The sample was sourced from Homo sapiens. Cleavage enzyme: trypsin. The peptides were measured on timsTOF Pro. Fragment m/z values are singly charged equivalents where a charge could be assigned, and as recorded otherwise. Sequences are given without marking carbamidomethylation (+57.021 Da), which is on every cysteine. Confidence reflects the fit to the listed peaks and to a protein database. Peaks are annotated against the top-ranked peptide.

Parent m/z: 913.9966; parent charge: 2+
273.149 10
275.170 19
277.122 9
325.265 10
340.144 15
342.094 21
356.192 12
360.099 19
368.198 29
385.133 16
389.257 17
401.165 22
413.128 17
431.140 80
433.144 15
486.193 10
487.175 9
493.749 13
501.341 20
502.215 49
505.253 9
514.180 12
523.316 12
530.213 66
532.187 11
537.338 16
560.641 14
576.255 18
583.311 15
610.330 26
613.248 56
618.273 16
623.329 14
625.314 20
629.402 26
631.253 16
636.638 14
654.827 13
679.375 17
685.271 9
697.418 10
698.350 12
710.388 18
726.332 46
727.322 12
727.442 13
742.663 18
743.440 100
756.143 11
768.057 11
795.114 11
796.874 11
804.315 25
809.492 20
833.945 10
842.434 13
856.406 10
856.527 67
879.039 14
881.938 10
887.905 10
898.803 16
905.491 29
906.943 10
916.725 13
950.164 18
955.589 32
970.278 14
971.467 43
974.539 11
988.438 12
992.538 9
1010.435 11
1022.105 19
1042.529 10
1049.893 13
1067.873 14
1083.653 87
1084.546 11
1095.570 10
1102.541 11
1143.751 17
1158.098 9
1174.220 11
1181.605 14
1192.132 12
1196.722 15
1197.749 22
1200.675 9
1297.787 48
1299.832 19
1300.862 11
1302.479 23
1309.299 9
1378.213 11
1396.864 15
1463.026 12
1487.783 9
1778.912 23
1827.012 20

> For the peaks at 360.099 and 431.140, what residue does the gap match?
The step is 71.041; alanine (A) has residue mass 71.037 and matches it.

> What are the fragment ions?
275.170 [y2 +QK], 501.341 [y4 +LI], 629.402 [y5 +Q], 743.440 [y6 +N], 856.527 [y7 +L], 955.589 [y8 +V], 1083.653 [y9 +Q], 1196.722 [y10 +I], 1297.787 [y11 +T], 1396.864 [y12 +V], 360.099 [b3 +EN[Deamidated]D], 431.140 [b4 +A], 530.213 [b5 +V], 631.253 [b6 +T], 971.467 [b9 +IQV], 1084.546 [b10 +L], 342.094 [b3-H2O], 413.128 [b4-H2O], 613.248 [b6-H2O], 726.332 [b7-H2O], 727.322 [b7-NH3], 502.215 [a5], 905.491 [prec-NH3^2+], 356.192 [internal LNQ], 401.165 [internal N[Deamidated]DAV]

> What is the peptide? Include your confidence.
EN[Deamidated]DAVTIQVLNQLIQK (confidence 95%)

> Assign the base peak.
Identity of m/z 743.440: y6 - the last 6 residues (NQLIQK), charge 1+.